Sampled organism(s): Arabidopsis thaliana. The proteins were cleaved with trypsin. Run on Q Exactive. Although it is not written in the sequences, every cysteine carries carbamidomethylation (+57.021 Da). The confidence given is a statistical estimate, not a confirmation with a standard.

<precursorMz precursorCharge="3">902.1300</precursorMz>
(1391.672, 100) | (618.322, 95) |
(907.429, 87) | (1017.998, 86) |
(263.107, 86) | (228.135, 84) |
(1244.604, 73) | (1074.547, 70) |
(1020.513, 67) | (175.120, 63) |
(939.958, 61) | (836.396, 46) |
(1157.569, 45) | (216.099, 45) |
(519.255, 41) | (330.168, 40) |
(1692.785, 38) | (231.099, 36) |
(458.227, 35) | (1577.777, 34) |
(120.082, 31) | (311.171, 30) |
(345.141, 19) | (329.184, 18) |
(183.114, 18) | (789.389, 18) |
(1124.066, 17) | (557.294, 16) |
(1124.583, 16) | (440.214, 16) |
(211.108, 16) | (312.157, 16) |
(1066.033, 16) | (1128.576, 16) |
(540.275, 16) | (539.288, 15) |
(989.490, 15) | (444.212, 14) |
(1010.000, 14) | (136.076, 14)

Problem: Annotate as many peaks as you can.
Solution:
| m/z | ion |
|---|---|
| 175.120 | y1 |
| 519.255 | y4 |
| 618.322 | y5 |
| 836.396 | y6 |
| 907.429 | y7 |
| 1020.513 | y8 |
| 1157.569 | y9 |
| 1244.604 | y10 |
| 1391.672 | y11 |
| 1577.777 | y13 |
| 789.389 | y13++ |
| 1692.785 | y14 |
| 939.958 | y16++ |
| 989.490 | y17++ |
| 1017.998 | y18++ |
| 1074.547 | y19++ |
| 1124.066 | y20++ |
| 228.135 | b2 |
| 329.184 | b3 |
| 458.227 | b4 |
| 557.294 | b5 |
| 1066.033 | y19-NH3++ |
| 211.108 | b2-NH3 |
| 311.171 | b3-H2O |
| 312.157 | b3-NH3 |
| 440.214 | b4-H2O |
| 539.288 | b5-H2O |
| 540.275 | b5-NH3 |
| 216.099 | int NT |
| 231.099 | int TE |
| 330.168 | int TEV |
| 345.141 | int NTE |
| 444.212 | int NTEV |
| 120.082 | F immonium |

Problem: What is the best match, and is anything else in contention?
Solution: LNTEVLGVSVDSVFSHLAW(diox)VQTDR
Chance of being right: 0.90
Also possible: none found

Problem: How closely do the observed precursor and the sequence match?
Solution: Using the theoretical m/z of 902.1241, one obtains an error of +6.6 ppm.

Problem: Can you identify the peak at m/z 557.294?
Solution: What appears at m/z 557.294 is b5, namely the first 5 residues (LNTEV), charge 1+.